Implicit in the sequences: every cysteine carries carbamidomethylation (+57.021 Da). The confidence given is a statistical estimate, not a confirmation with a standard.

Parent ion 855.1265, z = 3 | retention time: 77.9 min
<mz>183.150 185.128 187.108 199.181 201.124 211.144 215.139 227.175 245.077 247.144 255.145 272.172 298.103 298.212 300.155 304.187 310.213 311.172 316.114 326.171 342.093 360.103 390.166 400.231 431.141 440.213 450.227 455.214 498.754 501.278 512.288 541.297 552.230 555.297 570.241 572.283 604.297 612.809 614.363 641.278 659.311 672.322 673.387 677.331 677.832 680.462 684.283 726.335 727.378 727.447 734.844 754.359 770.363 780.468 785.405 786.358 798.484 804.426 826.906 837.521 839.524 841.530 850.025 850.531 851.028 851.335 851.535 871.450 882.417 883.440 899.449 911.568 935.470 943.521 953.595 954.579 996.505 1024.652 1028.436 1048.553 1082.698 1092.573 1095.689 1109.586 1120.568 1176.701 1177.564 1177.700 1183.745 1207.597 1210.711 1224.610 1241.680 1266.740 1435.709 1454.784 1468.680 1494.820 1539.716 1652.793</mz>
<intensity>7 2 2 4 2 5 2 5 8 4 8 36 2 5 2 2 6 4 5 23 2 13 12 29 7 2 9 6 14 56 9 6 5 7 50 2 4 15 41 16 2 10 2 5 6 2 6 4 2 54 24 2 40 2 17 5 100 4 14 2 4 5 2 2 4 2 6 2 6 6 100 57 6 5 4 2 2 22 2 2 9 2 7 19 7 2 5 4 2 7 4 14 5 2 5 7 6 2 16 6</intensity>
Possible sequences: {"IPVMACLNPLDEDALIAILTQPR": 0.70, "PIVMACLNPLDEDALIAILTQPR": 0.30}
The peaks leave doubt about the order of one residue pair.
Fragment assignments for the first candidate: 272.172: y2; 400.231: y3; 501.278: y4; 614.363: y5; 727.447: y6; 798.484: y7; 911.568: y8; 1024.652: y9; 1095.689: y10; 1210.711: y11; 1454.784: y13; 211.144: b2; 310.213: b3; 512.288: b5; 672.322: b6; 785.405: b7; 899.449: b8; 996.505: b9; 1109.586: b10; 1224.610: b11; 1468.680: b13; 1539.716: b14; 1652.793: b15; 255.145: y2-NH3; 780.468: y7-H2O; 882.417: b8-NH3; 1207.597: b11-NH3; 183.150: a2; 871.450: a8; 185.128: internal-AL; 199.181: internal-LI-CO; 215.139: internal-LT; 227.175: internal-LI; 245.077: internal-DE; 298.103: internal-EDA-H2O; 298.212: internal-ALI; 300.155: internal-DAL; 316.114: internal-EDA; 326.171: internal-PLD; 342.093: internal-DED-H2O; 360.103: internal-DED; 431.141: internal-DEDA; 440.213: internal-NPLD; 455.214: internal-PLDE; 570.241: internal-PLDED; 641.278: internal-PLDEDA

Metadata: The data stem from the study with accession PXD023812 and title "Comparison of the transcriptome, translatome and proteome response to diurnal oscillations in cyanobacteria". The biological source of the sample is Synechocystis sp. PCC 6803 substr. GT-I. Sample details: strain: PCC 6803 substrain GT-I; material: cells; medium: BG-11; setting: turbidostat photobioreactor, artificial day-night light regime, 7% CO2. Digestion: trypsin. Data were collected with HCD fragmentation on Q Exactive HF.